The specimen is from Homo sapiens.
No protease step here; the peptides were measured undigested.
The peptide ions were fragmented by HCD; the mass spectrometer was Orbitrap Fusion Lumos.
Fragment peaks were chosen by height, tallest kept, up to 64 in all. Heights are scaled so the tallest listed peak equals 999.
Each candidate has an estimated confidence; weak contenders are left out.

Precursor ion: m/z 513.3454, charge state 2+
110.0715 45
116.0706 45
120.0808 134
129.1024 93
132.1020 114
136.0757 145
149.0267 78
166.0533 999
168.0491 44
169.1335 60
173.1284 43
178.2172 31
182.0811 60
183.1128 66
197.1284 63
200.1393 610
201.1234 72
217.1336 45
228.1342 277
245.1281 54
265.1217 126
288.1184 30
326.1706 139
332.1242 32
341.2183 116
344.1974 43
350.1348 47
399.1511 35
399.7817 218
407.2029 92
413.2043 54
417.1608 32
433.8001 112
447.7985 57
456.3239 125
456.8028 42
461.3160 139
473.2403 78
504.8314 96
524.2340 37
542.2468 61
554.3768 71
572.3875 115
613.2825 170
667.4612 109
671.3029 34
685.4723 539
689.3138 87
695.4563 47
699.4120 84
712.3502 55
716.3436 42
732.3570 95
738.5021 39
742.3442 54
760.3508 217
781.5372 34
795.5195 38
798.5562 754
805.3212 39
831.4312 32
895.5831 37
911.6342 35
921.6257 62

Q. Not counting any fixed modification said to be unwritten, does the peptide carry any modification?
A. No modification to report.

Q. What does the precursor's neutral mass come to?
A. 1024.676 Da [(m/z − 1.00728) × 2].

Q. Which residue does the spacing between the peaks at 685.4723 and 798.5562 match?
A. A difference of 113.0839 is observed; it matches leucine or isoleucine (L/I), residue mass 113.0841.

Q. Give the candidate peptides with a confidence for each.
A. NLILRKGVL, confident

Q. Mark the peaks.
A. 132.1020 is y1, 200.1393 is a2, 228.1342 is b2, 341.2183 is b3, 399.7817 is y7++, 447.7985 is b8++, 456.3239 is y8++, 504.8314 is precursor-NH3++, 572.3875 is y5, 685.4723 is y6, 738.5021 is b6, 781.5372 is y7-NH3, 795.5195 is b7, 798.5562 is y7, 911.6342 is y8

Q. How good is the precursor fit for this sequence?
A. The error is +0.5 ppm relative to the theoretical m/z of 513.3451.

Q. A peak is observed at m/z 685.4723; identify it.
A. Assignment for m/z 685.4723: y6, i.e. the last 6 residues (LRKGVL), charge 1+.

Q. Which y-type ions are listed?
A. y1, y5, y6, y7 and y8.